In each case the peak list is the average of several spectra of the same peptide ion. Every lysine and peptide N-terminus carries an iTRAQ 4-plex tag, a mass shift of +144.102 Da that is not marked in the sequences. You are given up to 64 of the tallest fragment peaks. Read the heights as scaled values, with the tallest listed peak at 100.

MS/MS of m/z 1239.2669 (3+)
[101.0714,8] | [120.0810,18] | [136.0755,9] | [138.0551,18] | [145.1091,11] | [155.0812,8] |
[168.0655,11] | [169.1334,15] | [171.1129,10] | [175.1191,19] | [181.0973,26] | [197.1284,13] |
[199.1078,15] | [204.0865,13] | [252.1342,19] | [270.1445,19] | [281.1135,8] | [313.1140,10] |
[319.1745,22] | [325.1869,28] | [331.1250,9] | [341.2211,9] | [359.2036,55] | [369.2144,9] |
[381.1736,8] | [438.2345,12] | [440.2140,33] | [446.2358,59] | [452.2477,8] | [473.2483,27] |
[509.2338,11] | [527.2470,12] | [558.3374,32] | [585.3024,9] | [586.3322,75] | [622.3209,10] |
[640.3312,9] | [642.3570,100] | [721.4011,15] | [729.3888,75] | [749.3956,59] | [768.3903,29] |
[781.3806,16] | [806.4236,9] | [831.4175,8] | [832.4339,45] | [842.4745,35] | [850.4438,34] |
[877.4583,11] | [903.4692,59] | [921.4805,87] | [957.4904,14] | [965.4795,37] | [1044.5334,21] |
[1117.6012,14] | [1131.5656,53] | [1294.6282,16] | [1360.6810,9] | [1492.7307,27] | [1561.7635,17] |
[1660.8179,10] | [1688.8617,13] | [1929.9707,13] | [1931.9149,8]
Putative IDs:
1. SSPGLYTAPVQDSLQPTAVS[Phospho]PTYSSDISPVSPSR	98%
Chemical formula: C156[13C]3H252N40[15N]O59P; Monoisotopic mass: 3714.7788 Da; Share of listed intensity explained: 86%; Source protein: Synaptopodin (Synpo, Q8CC35); Organism: Mus musculus; Residues the ladder does not order: S1-S2, P3-G4, P9-V10, Q11-D12, S13-Q15, P16-S20, P21-T22, S25-D26, P29-V30, P32-S33
Peak labels: 642.3570 = y6 | 921.4805 = b8 | 586.3322 = b5 | 729.3888 = y7 | 446.2358 = y4 | 903.4692 = b8-18 | 749.3956 = b6 | 359.2036 = y3 | 1131.5656 = y11 | 832.4339 = b7-18 | 965.4795 = y19-98^2 | 842.4745 = y8 | 850.4438 = b7 | 440.2140 = internal PVQD | 558.3374 = a5 | 325.1869 = internal PVQ | 473.2483 = b4 | 1492.7307 = y14 | 181.0973 = internal PT-18 | 319.1745 = b2 | 1044.5334 = y10 | 175.1191 = y1 | 252.1342 = internal TAP-18 | 270.1445 = internal TAP | 1561.7635 = y15-98 | 1294.6282 = y12 | 781.3806 = y15-98^2 | 169.1334 = internal PV-28 | 721.4011 = a6 | 199.1078 = internal PT | 1117.6012 = b10 | 197.1284 = internal PV | 1688.8617 = b15 | 1929.9707 = y19-98 | 527.2470 = internal PVQDS | 145.1091 = intact tag | 171.1129 = internal GL | 313.1140 = internal QDS-18 | 1660.8179 = y16-98 | 369.2144 = internal TAPV | 640.3312 = internal PVQDSL | 136.0755 = imm(Y) | 331.1250 = internal QDS | 1360.6810 = b12 | 101.0714 = imm(Q) | 155.0812 = internal PG

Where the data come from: Sample source (organism): Mus musculus. Fragmentation: HCD.